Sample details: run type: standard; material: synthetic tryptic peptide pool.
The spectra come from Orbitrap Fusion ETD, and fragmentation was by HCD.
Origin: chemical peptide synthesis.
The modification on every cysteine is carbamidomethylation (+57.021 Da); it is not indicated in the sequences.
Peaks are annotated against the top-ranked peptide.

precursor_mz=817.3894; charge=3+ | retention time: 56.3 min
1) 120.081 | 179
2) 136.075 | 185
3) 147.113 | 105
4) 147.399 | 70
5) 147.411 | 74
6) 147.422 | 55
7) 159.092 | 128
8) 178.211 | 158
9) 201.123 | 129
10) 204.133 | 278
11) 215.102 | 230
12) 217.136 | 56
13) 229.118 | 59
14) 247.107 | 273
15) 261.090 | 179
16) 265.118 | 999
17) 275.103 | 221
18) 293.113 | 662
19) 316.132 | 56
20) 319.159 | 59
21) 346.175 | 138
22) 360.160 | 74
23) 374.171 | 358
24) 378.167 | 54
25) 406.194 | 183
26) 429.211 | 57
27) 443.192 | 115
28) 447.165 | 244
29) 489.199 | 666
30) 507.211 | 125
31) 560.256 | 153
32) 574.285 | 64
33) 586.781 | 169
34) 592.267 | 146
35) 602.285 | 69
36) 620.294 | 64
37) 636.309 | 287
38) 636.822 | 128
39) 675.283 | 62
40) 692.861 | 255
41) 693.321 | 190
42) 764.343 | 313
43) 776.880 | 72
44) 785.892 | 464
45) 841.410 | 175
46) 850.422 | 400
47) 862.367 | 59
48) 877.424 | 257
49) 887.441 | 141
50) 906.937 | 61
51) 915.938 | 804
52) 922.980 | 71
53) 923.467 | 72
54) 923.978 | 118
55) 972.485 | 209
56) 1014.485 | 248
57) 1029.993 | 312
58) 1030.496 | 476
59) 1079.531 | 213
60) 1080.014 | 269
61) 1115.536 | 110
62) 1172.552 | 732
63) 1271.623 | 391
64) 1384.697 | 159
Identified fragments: {"147.11": "y1", "204.13": "y2", "319.16": "y3", "406.19": "y4", "592.27": "y6", "764.34": "y8", "877.42": "y9", "1014.49": "y10", "1115.54": "y11", "1172.55": "y12", "586.78": "y12 2+", "1271.62": "y13", "636.31": "y13 2+", "1384.70": "y14", "692.86": "y14 2+", "785.89": "y15 2+", "850.42": "y16 2+", "915.94": "y17 2+", "972.49": "y18 2+", "1029.99": "y19 2+", "1079.53": "y20 2+", "293.11": "b2", "507.21": "b4", "620.29": "b5", "675.28": "y7-H2O", "776.88": "y15-H2O 2+", "841.41": "y16-H2O 2+", "906.94": "y17-H2O 2+", "275.10": "b2-H2O", "374.17": "b3-H2O", "489.20": "b4-H2O", "602.29": "b5-H2O", "862.37": "b7-H2O", "265.12": "a2", "201.12": "internal-DI-CO", "215.10": "internal-VD", "229.12": "internal-DI", "261.09": "internal-ME", "316.13": "internal-EW", "360.16": "internal-DIM", "378.17": "internal-YVD", "429.21": "internal-EWL", "447.17": "internal-MEW", "560.26": "internal-IMEW", "136.08": "imm Y", "159.09": "imm W", "636.82": "y13 2+ isotope", "1030.50": "y19 2+ isotope", "1080.01": "y20 2+ isotope"}
Plausible peptides:
  EYVDIMEWLVGTHLATGESDGK [secure, 99%]
Modified residues: none; Chemical formula: C108H164N26O37S; Monoisotopic mass: 2449.1471 Da; Cleavages seen: 18 of 21; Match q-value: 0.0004; Observed mass: 2449.146 Da